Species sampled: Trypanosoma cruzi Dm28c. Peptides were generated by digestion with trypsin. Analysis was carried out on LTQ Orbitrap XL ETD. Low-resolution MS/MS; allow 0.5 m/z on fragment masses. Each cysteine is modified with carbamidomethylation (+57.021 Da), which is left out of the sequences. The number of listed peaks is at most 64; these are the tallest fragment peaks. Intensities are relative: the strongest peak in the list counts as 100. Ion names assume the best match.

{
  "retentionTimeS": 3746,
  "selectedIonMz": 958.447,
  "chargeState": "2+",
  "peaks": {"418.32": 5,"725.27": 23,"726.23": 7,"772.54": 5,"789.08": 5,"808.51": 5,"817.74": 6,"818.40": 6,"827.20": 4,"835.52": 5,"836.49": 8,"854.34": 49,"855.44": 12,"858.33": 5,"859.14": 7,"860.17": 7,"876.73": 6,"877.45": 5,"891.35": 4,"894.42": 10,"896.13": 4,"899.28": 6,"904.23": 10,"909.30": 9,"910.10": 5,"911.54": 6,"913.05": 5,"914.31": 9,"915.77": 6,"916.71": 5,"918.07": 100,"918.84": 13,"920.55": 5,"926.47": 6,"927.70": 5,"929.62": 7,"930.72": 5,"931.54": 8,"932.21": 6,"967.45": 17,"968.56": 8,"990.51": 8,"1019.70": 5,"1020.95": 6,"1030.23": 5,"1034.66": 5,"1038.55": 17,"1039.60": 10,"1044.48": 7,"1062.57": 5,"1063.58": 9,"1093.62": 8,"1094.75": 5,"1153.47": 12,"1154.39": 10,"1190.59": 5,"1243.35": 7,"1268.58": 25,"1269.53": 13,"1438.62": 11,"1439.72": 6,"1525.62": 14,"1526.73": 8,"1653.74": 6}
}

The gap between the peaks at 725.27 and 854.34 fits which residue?
Spacing 129.07 -> glutamate (E), residue mass 129.04.

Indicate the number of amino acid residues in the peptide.
18 residues long.

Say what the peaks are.
y4 at 418.32 | y6 at 725.27 | y7 at 854.34 | y8 at 967.45 | y9 at 1038.55 | y10 at 1153.47 | y11 at 1268.58 | y13 at 1438.62 | y14 at 1525.62 | y16 at 1653.74 | b11 at 1062.57 | b11-H2O at 1044.48 | y6 M+1 at 726.23 | y7 M+1 at 855.44 | y8 M+1 at 968.56 | y9 M+1 at 1039.60 | y10 M+1 at 1154.39 | y11 M+1 at 1269.53 | y13 M+1 at 1439.72 | y14 M+1 at 1526.73

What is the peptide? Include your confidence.
YVGASGLDDAIECFSVGR (0.99)

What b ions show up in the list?
b11.